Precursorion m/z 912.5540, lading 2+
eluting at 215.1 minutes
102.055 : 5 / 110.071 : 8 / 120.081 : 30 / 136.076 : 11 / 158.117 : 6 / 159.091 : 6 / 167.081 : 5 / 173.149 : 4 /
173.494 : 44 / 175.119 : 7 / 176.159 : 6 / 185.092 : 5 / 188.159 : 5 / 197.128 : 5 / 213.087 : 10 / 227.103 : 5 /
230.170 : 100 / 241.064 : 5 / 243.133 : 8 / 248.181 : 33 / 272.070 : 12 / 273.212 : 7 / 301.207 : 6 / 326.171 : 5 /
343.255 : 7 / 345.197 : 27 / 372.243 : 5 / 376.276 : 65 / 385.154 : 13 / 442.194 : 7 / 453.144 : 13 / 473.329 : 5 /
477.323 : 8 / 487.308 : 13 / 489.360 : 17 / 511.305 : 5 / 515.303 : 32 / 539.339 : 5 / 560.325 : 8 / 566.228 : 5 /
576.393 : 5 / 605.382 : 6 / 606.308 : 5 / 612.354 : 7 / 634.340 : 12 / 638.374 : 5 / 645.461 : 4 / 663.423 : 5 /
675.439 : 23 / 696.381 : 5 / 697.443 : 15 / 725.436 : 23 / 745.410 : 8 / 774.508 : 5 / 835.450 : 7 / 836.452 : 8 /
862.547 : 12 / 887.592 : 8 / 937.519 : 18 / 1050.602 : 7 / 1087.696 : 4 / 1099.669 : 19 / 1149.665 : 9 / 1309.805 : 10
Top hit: [TMT6plex]-GK[Succinyl]PIPDIVWLK[TMT6plex]
Probability: 90%
Mods: a TMT 6/10/11-plex tag on the N-terminus, succinylation on K2 and a TMT 6/10/11-plex tag on K11; Chemical formula: C82[13C]8H144N16[15N]2O21; Monoisotopic mass: 1823.0963 Da; Matched intensity: 48%; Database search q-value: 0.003; Measured neutral mass: 1823.093 Da
Annotation:
102.055 : 5 unassigned / 110.071 : 8 unassigned / 120.081 : 30 unassigned / 136.076 : 11 unassigned / 158.117 : 6 unassigned / 159.091 : 6 immonium W / 167.081 : 5 unassigned / 173.149 : 4 unassigned /
173.494 : 44 unassigned / 175.119 : 7 unassigned / 176.159 : 6 unassigned / 185.092 : 5 unassigned / 188.159 : 5 unassigned / 197.128 : 5 unassigned / 213.087 : 10 unassigned / 227.103 : 5 unassigned /
230.170 : 100 whole tag / 241.064 : 5 unassigned / 243.133 : 8 unassigned / 248.181 : 33 unassigned / 272.070 : 12 unassigned / 273.212 : 7 unassigned / 301.207 : 6 unassigned / 326.171 : 5 internal-IPD /
343.255 : 7 unassigned / 345.197 : 27 unassigned / 372.243 : 5 unassigned / 376.276 : 65 y1 / 385.154 : 13 unassigned / 442.194 : 7 unassigned / 453.144 : 13 unassigned / 473.329 : 5 unassigned /
477.323 : 8 unassigned / 487.308 : 13 a2 / 489.360 : 17 y2 / 511.305 : 5 unassigned / 515.303 : 32 b2 / 539.339 : 5 unassigned / 560.325 : 8 unassigned / 566.228 : 5 unassigned /
576.393 : 5 unassigned / 605.382 : 6 unassigned / 606.308 : 5 unassigned / 612.354 : 7 b3 / 634.340 : 12 unassigned / 638.374 : 5 unassigned / 645.461 : 4 unassigned / 663.423 : 5 unassigned /
675.439 : 23 y3 / 696.381 : 5 unassigned / 697.443 : 15 a4 / 725.436 : 23 b4 / 745.410 : 8 unassigned / 774.508 : 5 y4 / 835.450 : 7 unassigned / 836.452 : 8 unassigned /
862.547 : 12 unassigned / 887.592 : 8 y5 / 937.519 : 18 b6 / 1050.602 : 7 b7 / 1087.696 : 4 unassigned / 1099.669 : 19 y7 / 1149.665 : 9 b8 / 1309.805 : 10 y9

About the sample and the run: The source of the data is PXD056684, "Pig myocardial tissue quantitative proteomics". The sample comes from Sus scrofa domesticus. The sample: strain: Large White; material: myocardial tissue. Enzyme used for proteolysis: trypsin. Instrument: Orbitrap Fusion (fragmentation by HCD).